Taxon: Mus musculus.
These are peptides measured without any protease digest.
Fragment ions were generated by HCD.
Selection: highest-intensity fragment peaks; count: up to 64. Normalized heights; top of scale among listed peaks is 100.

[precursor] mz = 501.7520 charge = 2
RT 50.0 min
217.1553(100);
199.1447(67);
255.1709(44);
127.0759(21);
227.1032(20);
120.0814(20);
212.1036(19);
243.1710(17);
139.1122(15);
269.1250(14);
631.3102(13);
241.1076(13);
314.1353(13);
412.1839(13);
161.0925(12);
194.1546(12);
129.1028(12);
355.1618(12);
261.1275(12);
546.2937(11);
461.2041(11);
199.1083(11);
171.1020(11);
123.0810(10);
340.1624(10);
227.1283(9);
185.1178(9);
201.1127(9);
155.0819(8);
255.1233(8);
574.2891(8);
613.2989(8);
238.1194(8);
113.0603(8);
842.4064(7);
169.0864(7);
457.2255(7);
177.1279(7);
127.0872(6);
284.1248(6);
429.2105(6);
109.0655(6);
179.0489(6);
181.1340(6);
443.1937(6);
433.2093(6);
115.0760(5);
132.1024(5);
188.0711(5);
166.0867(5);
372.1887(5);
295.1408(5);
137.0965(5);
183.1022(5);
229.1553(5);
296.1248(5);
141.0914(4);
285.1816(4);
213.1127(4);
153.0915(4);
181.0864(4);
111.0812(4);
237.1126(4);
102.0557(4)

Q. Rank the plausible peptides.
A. PESFLGPNAA
Estimated confidence: 99%
Also possible: n/a

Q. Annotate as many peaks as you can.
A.
b2 227.1032
Imm-F 120.0814
internal GPN 269.1250
b6 631.3102
b3 314.1353
y5-NH3 412.1839
y2 161.0925
y4-NH3 355.1618
a5 546.2937
b4 461.2041
a2 199.1083
internal GPNA 340.1624
b5 574.2891
b6-H2O 613.2989
b8 842.4064
y5 429.2105
b4-H2O 443.1937
a4 433.2093
y4 372.1887
b3-H2O 296.1248
Imm-E 102.0557

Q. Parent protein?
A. Epsin-1 (Epn1, Q80VP1), residues 470 to 479 (shared; other genes: 1).

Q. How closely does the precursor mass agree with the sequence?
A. theoretical_mz=501.7482; error=+7.6 ppm.

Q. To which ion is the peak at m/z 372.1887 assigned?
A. It is y4 at m/z 372.1887: the last 4 residues (PNAA), charge 1+.